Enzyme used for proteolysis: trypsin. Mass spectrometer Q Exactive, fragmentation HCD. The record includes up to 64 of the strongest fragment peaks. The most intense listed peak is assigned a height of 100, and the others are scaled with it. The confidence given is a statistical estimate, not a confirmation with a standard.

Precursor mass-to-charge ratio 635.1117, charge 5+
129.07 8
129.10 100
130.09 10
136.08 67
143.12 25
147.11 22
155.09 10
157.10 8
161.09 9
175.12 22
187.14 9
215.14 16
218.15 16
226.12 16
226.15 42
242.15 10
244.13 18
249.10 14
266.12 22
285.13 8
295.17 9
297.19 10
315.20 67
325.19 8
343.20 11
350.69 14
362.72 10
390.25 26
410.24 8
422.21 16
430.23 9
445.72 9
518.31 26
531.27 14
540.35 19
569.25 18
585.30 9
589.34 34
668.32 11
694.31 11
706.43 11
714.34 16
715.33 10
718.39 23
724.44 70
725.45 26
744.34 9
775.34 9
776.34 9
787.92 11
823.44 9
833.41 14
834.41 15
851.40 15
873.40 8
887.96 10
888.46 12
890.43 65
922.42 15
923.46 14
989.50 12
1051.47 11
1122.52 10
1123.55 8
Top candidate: AGITSDKVEDM(ox)YAEAHEAIREDPSPKPAK
How sure: 0.90
Alternatives: -
Precursor mass error: +1.0 ppm
Share of listed intensity explained: 41%
Bonds covered: 11 of 28
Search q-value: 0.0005
Residues the ladder does not order: A1-G2, D6-A13, E14-A15, H16-D22, P23-S24, P25-K26
Peak identities: 129.07 -> b2, 129.10 -> y1-H2O, 130.09 -> y1-NH3, 136.08 -> Imm-Y, 147.11 -> y1, 218.15 -> y2, 242.15 -> b3, 297.19 -> y3-H2O, 315.20 -> y3, 325.19 -> b4-H2O, 343.20 -> b4, 362.72 -> y7²⁺, 410.24 -> internal-PSPK, 430.23 -> b5, 540.35 -> y5, 706.43 -> y7-H2O, 724.44 -> y7, 787.92 -> y14²⁺, 887.96 -> y16²⁺, 888.46 -> y16²⁺ isotope
Probably mixed in: HQGVM(ox)VGM(ox)GQKDSYVGDEAQSKR, charge 4, m/z 635.55; its peaks: 175.12 -> y1, 266.12 -> b2, 390.25 -> y3, 422.21 -> b4, 518.31 -> y4, 569.25 -> b5, 589.34 -> y5, 668.32 -> b6, 718.39 -> y6, 833.41 -> y7, 890.43 -> y8, 989.50 -> y9